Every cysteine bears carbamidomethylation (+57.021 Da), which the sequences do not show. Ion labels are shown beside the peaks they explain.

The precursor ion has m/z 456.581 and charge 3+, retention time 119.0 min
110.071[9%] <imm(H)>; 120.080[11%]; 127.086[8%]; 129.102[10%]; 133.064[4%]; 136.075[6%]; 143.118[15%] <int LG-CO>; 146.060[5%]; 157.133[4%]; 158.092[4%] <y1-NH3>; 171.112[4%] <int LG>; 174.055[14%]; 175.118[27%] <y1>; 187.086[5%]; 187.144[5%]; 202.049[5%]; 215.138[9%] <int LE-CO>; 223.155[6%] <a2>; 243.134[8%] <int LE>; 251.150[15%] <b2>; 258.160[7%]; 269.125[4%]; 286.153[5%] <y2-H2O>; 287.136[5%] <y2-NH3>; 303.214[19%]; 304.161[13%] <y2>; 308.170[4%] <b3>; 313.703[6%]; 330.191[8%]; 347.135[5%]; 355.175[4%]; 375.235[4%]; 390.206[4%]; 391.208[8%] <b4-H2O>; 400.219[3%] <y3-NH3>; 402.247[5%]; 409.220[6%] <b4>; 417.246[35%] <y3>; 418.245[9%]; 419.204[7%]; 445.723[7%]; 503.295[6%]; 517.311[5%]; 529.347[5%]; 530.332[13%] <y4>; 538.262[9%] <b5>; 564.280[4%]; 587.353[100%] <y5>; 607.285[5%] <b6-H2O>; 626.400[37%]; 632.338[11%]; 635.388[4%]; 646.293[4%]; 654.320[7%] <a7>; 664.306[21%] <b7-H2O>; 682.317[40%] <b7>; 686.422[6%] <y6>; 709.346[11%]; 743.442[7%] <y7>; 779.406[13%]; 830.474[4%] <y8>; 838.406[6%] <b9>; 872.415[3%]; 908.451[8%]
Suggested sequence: HLGTESGVGLLER
Match probability: 0.99
Formula: C58H98N18O20 | Share of listed intensity explained: 59% | Backbone bonds with an ion: 11 of 12 | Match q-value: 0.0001 | Protein: Conserved protein (Rv3099c, O05777) | Position in protein: 96-108 | Taxon: Mycobacterium tuberculosis | Observed mass: 1366.721 Da

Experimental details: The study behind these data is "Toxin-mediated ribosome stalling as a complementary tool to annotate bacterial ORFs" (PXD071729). The sample analysed here came from Mycobacterium tuberculosis H37Rv. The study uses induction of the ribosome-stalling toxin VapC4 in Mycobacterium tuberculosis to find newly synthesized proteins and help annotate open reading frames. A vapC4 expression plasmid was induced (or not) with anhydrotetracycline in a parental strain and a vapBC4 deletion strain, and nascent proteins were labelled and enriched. Proteolysis was carried out with trypsin. Note that the instrument was Orbitrap Eclipse.